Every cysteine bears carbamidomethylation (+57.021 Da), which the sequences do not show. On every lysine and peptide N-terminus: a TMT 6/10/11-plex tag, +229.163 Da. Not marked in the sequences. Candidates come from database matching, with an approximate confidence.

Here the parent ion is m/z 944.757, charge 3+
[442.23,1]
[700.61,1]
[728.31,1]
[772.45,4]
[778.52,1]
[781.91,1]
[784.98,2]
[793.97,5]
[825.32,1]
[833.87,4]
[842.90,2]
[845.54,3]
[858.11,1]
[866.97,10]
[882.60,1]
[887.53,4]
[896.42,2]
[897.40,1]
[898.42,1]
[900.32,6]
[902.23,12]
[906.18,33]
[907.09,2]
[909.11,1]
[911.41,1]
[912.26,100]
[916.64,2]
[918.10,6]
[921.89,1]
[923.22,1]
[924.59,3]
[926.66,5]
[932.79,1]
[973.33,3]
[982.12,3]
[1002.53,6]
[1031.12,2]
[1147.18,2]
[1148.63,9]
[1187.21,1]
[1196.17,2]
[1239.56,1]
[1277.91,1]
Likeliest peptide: QFSIQAEDEREST(+79.97)DDESNPLGR (55%); alternatively QFSIQAEDERES(+79.97)TDDESNPLGR (45%)
Same sequence; the site is what is uncertain.
Protein match: E3 ubiquitin-protein ligase TRIP12 (TRIP12, Q14669)
Residues: 1365-1386
Precursor neutral mass: 2831.249 Da
Interpreted peaks for the leading candidate: p-H3PO4^3 (912.26) | b_13-H3PO4^2 (866.97) | b_8 (1148.63) | y_15^2 (900.32) | y_9 (1002.53) | y_14-H3PO4^2 (793.97) | y_7 (772.45) | y_14-H2O^2 (833.87) | b_14-H3PO4^2 (924.59) | b_15-H3PO4^2 (982.12)

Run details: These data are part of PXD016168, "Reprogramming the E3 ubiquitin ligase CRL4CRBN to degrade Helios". Material from Homo sapiens was analysed. Sample details: run type: fraction series; strain: Jurkat; material: cells; health: T-cell acute lymphoblastic leukemia cell line; time: 4 hours; tmt channels: vehicle (DMSO) x3, ALV1 1 µM, ALV2 1 µM; fraction: 14. The peptides result from digestion with trypsin. MS/MS on Orbitrap Fusion Lumos, fragmentation by CID. Fragment masses are of low resolution, good to about 0.5 m/z.